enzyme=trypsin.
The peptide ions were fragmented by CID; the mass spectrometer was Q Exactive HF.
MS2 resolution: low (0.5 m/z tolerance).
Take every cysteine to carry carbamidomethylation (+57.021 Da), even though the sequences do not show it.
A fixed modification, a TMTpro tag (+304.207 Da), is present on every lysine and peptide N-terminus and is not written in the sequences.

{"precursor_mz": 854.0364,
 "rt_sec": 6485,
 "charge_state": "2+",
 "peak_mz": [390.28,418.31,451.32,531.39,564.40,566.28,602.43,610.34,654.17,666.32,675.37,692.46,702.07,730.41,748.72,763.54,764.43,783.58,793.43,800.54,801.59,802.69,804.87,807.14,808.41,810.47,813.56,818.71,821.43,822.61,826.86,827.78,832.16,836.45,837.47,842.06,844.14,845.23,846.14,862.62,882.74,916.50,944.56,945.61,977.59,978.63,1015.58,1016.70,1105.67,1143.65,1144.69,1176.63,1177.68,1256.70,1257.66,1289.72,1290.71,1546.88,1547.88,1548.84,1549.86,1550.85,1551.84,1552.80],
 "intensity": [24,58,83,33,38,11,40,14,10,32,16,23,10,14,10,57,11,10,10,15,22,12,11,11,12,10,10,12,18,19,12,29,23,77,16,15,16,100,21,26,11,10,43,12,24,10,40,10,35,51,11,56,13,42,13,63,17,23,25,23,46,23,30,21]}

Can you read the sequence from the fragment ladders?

With m/z 854.0364 and charge 2+, the precursor has a neutral mass of 1706.058 Da.

y ladder from the C-terminus, baseline water + proton = 19.018:
y1 451.32: +432.30 = K(+304.21)
y2 564.40: +113.08 = L/I
y3 692.46: +128.06 = Q
y4 763.54: +71.08 = A
y5 862.62: +99.08 = V
y6 977.59: +114.97 = D
y7 1105.67: +128.08 = Q
y8 1176.63: +70.96 = A
y9 1289.72: +113.09 = L/I
Remaining mass between the last y ion and MH+: 417.35 = L/I with the terminal +304.21

From a start of one proton (1.007), the b ions read from the N-terminal end:
b1 418.31: +417.30 = L/I with the terminal +304.21
b2 531.39: +113.08 = L/I
b3 602.43: +71.04 = A
b4 730.41: +127.98 = Q
b6 944.56: +214.15 = a gap consistent with D + V, or L/I + T
b7 1015.58: +71.02 = A
b8 1143.65: +128.07 = Q
b9 1256.70: +113.05 = L/I
Going from the last b ion to the whole peptide (MH+ minus water): 432.35 = K(+304.21)

Peptide: ILAQDVAQLK | calculated mass: 1706.059 Da. Caveat: nothing in these steps tells L from I.

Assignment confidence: almost certain, 99%
Explained peaks:
| m/z | ion |
|---|---|
| 845.23 | prec-H2O++ |
| 451.32 | y1+ |
| 1289.72 | y9+ |
| 418.31 | b1+ |
| 763.54 | y4+ |
| 1176.63 | y8+ |
| 1143.65 | b8+ |
| 944.56 | b6+ |
| 1256.70 | b9+ |
| 602.43 | b3+ |
| 1015.58 | b7+ |
| 564.40 | y2+ |
| 1105.67 | y7+ |
| 531.39 | b2+ |
| 862.62 | y5+ |
| 390.28 | a1+ |
| 977.59 | y6+ |
| 692.46 | y3+ |
| 1290.71 | y9+ isotope |
| 675.37 | y3-NH3+ |
| 730.41 | b4+ |
| 1257.66 | b9+ isotope |
| 1177.68 | y8+ isotope |
| 945.61 | b6+ isotope |
| 764.43 | y4+ isotope |
| 1144.69 | b8+ isotope |
| 1016.70 | b7+ isotope |
| 978.63 | y6+ isotope |